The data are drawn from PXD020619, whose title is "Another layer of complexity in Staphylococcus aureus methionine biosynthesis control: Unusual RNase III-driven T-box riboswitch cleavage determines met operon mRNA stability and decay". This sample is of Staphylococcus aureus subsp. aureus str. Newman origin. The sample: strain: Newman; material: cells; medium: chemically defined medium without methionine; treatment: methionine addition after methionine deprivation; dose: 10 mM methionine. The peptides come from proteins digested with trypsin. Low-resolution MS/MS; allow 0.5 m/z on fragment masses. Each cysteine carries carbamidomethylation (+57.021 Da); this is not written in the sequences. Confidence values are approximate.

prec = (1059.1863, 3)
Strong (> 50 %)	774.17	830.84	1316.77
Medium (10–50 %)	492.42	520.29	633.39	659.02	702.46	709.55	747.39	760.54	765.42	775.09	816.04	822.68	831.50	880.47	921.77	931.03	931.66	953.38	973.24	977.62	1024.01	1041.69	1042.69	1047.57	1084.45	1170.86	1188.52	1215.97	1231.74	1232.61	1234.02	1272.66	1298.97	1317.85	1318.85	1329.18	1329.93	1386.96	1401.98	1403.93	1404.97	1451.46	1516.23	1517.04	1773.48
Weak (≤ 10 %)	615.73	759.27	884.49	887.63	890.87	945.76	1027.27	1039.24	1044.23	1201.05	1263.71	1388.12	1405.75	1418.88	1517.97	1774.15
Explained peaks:
mz,ion
520.29,b6
633.39,b7
659.02,y12²⁺
702.46,y13²⁺
709.55,b13²⁺
747.39,b8
759.27,y14²⁺
760.54,y7
774.17,b14²⁺
830.84,b15²⁺
884.49,b9
921.77,b17-H2O²⁺
973.24,y17²⁺
1027.27,b19-H2O²⁺ or y28³⁺
1084.45,b11
1231.74,b12
1232.61,b12+i
1316.77,y12
1317.85,y12+i
1403.93,y13
1404.97,y13+i
Best match: N(-nh3)NGGGHLNHSLFWELLSPNSEEKGTVVEK [15%]; else NN(-nh3)GGGHLNHSLFWELLSPNSEEKGTVVEK [15%]; else NNGGGHLN(-nh3)HSLFWELLSPNSEEKGTVVEK [10%]